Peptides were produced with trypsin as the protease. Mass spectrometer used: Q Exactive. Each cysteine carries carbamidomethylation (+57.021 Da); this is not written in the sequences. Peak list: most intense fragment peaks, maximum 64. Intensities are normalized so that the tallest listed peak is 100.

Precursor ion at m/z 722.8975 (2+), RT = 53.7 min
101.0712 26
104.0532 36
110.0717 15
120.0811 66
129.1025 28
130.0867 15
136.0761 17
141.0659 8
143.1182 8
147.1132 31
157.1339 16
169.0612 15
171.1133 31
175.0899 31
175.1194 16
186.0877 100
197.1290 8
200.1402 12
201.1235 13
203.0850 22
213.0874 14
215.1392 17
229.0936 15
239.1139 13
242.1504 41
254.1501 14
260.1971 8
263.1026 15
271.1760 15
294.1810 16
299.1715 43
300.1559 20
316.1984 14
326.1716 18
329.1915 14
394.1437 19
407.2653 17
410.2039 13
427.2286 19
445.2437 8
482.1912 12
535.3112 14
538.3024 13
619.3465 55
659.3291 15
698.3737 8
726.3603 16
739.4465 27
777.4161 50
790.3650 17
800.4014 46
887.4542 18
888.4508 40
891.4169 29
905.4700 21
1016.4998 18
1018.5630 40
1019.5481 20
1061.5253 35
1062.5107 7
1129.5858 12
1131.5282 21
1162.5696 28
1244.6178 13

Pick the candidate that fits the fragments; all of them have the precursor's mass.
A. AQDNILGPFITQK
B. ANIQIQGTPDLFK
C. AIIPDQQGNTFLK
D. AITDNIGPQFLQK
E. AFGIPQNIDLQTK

(B)
Matching the b and y ions to the spectrum gives 1 for A, 10 for B, 3 for C, 1 for D and 1 for E.

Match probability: 90%
Peak labels: [(101.0712, "immonium Q"), (120.0811, "immonium F"), (129.1025, "y1-H2O+"), (130.0867, "y1-NH3+"), (147.1132, "y1+"), (169.0612, "b2-NH3+"), (186.0877, "b2+"), (213.0874, "internal-PD"), (242.1504, "internal-IQ"), (271.1760, "a3+"), (294.1810, "y2+"), (299.1715, "b3+"), (326.1716, "internal-PDL"), (407.2653, "y3+"), (410.2039, "b4-NH3+"), (427.2286, "b4+"), (619.3465, "y5+"), (777.4161, "y7+"), (887.4542, "y8-H2O+"), (888.4508, "y8-NH3+"), (905.4700, "y8+"), (1018.5630, "y9+"), (1129.5858, "y10-NH3+")]
Likely interfering peptide: VALTGLTMAEHFR [z=2] - b2+ 171.1133, y1+ 175.1194, y5+ 659.3291, y6+ 790.3650, y7+ 891.4169, y9+ 1061.5253, y10+ 1162.5696